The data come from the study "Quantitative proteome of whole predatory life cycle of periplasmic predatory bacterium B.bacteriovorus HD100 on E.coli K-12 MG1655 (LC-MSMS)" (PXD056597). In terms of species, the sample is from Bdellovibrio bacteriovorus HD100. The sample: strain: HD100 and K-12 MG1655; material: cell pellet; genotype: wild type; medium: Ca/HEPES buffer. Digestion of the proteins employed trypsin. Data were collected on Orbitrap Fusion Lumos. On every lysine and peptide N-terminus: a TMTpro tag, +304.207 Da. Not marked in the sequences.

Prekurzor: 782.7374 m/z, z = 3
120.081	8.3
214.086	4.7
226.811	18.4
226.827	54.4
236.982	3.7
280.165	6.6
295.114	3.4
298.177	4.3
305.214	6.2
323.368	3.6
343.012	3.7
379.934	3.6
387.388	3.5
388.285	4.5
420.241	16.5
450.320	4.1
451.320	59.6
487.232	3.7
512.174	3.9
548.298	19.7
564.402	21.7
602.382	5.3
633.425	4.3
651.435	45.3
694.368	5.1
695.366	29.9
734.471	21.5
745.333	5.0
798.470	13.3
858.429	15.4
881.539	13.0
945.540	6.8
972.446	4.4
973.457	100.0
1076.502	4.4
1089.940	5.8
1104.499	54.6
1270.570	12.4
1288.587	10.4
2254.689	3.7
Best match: DQFYDMPSLFM(+15.99)SLK (prob. 99%)
Modifications: oxidation on M11; Precursor error: -1.2 ppm; Bond coverage: 12 of 13; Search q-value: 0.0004; Neutral mass: 2345.190 Da
What each peak is: 451.320 y1 | 564.402 y2 | 651.435 y3 | 798.470 y4 | 945.540 y5 | 420.241 b1 | 548.298 b2 | 695.366 b3 | 858.429 b4 | 973.457 b5 | 1104.499 b6 | 1288.587 b8 | 633.425 y3-18 | 734.471 y4-64 | 881.539 y5-64 | 1270.570 b8-18 | 1076.502 a6 | 280.165 internal PSL-18 | 298.177 internal PSL | 120.081 imm F | 305.214 intact tag